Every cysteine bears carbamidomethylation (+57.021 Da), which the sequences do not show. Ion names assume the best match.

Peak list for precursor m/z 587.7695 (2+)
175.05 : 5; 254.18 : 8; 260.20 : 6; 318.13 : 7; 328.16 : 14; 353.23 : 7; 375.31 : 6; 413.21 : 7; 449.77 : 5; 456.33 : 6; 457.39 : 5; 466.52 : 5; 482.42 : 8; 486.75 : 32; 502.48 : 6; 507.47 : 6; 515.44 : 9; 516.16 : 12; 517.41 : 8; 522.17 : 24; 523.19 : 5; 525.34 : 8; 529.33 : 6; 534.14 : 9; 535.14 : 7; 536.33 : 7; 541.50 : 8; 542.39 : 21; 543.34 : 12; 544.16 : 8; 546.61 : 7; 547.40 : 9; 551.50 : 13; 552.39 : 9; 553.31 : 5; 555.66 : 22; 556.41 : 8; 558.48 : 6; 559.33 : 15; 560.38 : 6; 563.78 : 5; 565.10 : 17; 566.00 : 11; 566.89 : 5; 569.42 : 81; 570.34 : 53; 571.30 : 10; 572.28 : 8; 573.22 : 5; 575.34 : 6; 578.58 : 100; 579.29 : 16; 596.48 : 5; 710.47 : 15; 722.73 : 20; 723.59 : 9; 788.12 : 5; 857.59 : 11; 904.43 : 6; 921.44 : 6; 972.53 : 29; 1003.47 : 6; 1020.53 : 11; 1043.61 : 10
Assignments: 254.18 y2 +VK(+8); 353.23 y3 +V; 482.42 y4 +E; 596.48 y5 +N; 710.47 y6 +N; 857.59 y7 +M(ox); 972.53 y8 +D; 486.75 y8 2+; 1043.61 y9 +A; 318.13 b3 +MAD; 579.29 b5 +M(ox)N; 921.44 b8 +NEV; 1020.53 b9 +V; 904.43 b8-NH3; 1003.47 b9-NH3; 578.58 p-H2O 2+
Ranked matches: {"MADM(ox)NNEVVK(+8)": "99%"}
Precursor error: -0.4 ppm
Explained intensity: 33%
Cleavages seen: 9 of 9

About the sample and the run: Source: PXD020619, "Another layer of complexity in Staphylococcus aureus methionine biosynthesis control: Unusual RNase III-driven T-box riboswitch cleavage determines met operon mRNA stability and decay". The sample originates from Staphylococcus aureus subsp. aureus str. Newman. Proteins were proteolysed with trypsin. Method used for fragmentation: CID. The fragment scans are low resolution (about ±0.5 m/z).